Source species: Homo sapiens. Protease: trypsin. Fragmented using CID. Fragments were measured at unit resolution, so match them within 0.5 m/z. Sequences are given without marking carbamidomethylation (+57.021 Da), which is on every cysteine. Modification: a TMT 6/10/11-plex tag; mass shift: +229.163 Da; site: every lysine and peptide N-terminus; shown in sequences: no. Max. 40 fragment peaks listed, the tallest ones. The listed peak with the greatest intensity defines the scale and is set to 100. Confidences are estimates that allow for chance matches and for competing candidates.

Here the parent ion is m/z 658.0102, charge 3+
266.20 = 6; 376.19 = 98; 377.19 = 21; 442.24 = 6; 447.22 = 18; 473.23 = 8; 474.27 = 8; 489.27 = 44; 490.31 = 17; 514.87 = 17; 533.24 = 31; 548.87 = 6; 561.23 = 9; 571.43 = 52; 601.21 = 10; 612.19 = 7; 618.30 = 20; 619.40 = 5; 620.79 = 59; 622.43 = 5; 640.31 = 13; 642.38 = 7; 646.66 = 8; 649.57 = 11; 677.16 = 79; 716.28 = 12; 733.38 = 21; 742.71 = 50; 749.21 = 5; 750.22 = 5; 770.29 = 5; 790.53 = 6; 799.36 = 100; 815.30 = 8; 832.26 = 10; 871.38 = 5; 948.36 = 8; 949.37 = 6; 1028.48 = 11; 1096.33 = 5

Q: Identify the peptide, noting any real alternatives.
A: PFTEEDFQEMIK
Certainty: 90%
Alternative assignments: SDTSARM(ox)SAAEMLK 5%

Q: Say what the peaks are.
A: 376.19 -> y1, 377.19 -> y1+i, 474.27 -> b2, 489.27 -> y2, 490.31 -> y2+i, 561.23 -> y7-H2O^2, 612.19 -> b8^2, 677.16 -> b9^2, 733.38 -> b10-H2O^2, 742.71 -> b10^2, 799.36 -> b11^2, 815.30 -> b5-H2O, 948.36 -> b6

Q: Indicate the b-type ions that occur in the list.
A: b2, b6, b8, b9, b10 and b11.